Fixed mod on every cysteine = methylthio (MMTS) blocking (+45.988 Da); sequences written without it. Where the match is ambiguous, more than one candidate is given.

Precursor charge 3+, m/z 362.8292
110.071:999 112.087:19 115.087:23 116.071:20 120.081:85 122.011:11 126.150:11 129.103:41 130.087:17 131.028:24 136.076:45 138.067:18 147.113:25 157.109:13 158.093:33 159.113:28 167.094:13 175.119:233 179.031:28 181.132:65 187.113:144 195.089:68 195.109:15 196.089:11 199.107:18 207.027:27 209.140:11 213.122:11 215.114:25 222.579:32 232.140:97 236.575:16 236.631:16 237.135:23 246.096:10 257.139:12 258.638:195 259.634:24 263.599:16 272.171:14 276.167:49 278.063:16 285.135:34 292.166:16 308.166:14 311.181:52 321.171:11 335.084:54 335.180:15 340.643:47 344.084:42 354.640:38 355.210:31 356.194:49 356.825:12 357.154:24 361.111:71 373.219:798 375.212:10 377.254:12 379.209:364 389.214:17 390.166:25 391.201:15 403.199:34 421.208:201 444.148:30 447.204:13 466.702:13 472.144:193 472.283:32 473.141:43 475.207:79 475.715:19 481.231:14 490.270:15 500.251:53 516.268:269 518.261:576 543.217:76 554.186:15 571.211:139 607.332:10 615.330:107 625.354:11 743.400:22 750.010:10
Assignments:
175.12 → y1
232.14 → y2
379.21 → y3
516.27 → y4
258.64 → y4^2+
615.33 → y5
743.40 → y6
475.21 → y8^2+
195.09 → b2
344.08 → b3
472.14 → b4
236.58 → b4^2+
571.21 → b5
354.64 → b6^2+
157.11 → y1-H2O
158.09 → y1-NH3
215.11 → y2-NH3
466.70 → y8-NH3^2+
554.19 → b5-NH3
167.09 → a2
444.15 → a4
543.22 → a5
356.83 → p-H2O^3+
357.15 → p-NH3^3+
179.03 → int(GC-CO)
207.03 → int(GC)
209.14 → int(VH-CO)
237.14 → int(VH)
257.14 → int(HF-CO)
278.06 → int(CQ)
285.14 → int(HF)
335.08 → int(GCQ)
110.07 → imm. H
112.09 → imm. R-NH3
120.08 → imm. F
Putative peptide: HGCQVHFGR
Probability: 99%
Monoisotopic mass: 1085.4647 Da; Precursor mass error: +0.9 ppm; Backbone bonds with an ion: 8 of 8; Taxon: Rattus norvegicus; Neutral mass: 1085.466 Da; Order not fixed by the main ion series: none

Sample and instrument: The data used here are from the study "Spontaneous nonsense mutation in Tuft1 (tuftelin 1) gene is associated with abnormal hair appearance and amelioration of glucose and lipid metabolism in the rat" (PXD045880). Organism(s): Rattus norvegicus. Conditions of this sample: strain: BXH6 recombinant inbred; material: liver; genotype: Tuft1 nonsense mutant. The peptides result from digestion with trypsin. These are HCD spectra acquired on Orbitrap Exploris 480.